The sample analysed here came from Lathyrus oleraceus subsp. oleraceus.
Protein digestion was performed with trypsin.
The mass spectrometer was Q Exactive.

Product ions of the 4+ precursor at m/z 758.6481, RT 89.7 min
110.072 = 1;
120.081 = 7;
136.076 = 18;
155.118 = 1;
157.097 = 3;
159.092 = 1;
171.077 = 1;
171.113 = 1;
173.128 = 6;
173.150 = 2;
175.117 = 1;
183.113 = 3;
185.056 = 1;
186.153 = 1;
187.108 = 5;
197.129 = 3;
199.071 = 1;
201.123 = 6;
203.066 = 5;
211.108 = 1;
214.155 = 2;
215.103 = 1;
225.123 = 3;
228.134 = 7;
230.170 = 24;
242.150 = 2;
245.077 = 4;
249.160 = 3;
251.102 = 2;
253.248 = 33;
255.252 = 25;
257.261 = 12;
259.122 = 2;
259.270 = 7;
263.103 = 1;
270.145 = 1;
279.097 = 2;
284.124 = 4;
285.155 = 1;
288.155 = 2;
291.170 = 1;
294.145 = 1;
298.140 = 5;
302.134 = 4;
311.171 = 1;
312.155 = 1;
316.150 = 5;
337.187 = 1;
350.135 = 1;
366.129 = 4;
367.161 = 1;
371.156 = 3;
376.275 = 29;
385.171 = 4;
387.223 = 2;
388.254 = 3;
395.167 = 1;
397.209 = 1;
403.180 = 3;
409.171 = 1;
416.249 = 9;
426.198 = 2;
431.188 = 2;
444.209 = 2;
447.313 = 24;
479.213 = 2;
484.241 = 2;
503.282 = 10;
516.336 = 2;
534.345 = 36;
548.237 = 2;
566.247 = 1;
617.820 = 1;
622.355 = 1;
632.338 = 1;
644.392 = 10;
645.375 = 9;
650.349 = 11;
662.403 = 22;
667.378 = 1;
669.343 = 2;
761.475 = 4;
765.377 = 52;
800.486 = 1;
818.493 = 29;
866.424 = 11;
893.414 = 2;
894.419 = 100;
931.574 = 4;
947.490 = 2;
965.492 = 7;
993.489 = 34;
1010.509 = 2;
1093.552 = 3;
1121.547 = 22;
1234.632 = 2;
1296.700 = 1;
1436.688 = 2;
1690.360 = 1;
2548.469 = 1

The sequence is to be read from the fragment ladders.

A neutral mass of 3030.563 Da follows from the precursor at m/z 758.6481 with charge 4+.

y-ion series, C-terminus onward, starting at 19.018 (water plus a proton):
y1 376.275: +357.257 = K(+229.16)
y2 447.313: +71.038 = A
y3 534.345: +87.032 = S
y4 662.403: +128.058 = Q
y5 761.475: +99.072 = V
y6 818.493: +57.018 = G
y7 931.574: +113.081 = L/I
y? 1296.700: +365.126 = unidentified residues
Delta mass, final y ion to intact peptide (MH+): 1734.87 = unidentified residues

b ions read from the N-terminal end; the starting point is a proton (1.007):
b1 416.249: +415.242 = W with the terminal +229.16
b2 503.282: +87.033 = S
b3 650.349: +147.067 = F
b4 765.377: +115.028 = D
b5 894.419: +129.042 = E
b6 993.489: +99.070 = V
b7 1121.547: +128.058 = Q
b8 1234.632: +113.085 = L/I
b10 1436.688: +202.056 = a gap, perhaps D + S

Across the two ladders, b 1436.688 to the complement of y 1296.700: 299.19 = unidentified residues

What the steps support is (tmt)-WSFDEVQL<gap 202.056><gap 299.19><gap 365.126>LGVQSAK(tmt); they leave the rest open. L is written for L/I.

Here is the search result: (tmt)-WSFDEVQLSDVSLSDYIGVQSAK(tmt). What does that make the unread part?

202.056 = SD (calculated 202.059)
299.19 = VSL (calculated 299.185)
365.126 = SDY (calculated 365.122)
Peptide mass: 3030.559 Da (calculated).

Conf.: 0.99
Peaks accounted for: 376.275: y1, 447.313: y2, 534.345: y3, 662.403: y4, 761.475: y5, 818.493: y6, 931.574: y7, 1296.700: y10, 416.249: b1, 503.282: b2, 650.349: b3, 765.377: b4, 894.419: b5, 993.489: b6, 1121.547: b7, 1234.632: b8, 1436.688: b10, 516.336: y3-H2O, 644.392: y4-H2O, 645.375: y4-NH3, 800.486: y6-H2O, 632.338: b3-H2O, 388.254: a1, 622.355: a3, 866.424: a5, 965.492: a6, 1093.552: a7, 157.097: int(GV), 171.113: int(IG), 173.128: int(LS-CO), 183.113: int(LS-H2O), 185.056: int(SD-H2O), 187.108: int(VS), 201.123: int(LS), 203.066: int(SD), 214.155: int(QL-CO), 215.103: int(DV), 228.134: int(VQ), 242.150: int(QL), 245.077: int(DE), 251.102: int(DY-CO), 263.103: int(FD), 270.145: int(SLS-H2O), 279.097: int(DY), 284.124: int(SDV-H2O), 285.155: int(GVQ), 288.155: int(SLS), 298.140: int(LSD-H2O), 302.134: int(SDV), 316.150: int(LSD), 350.135: int(SFD), 366.129: int(SDY), 387.223: int(VSLS), 403.180: int(SLSD), 444.209: int(QLSD), 479.213: int(LSDY), 120.081: immonium F, 136.076: immonium Y, 159.092: immonium W, 230.170: tag ion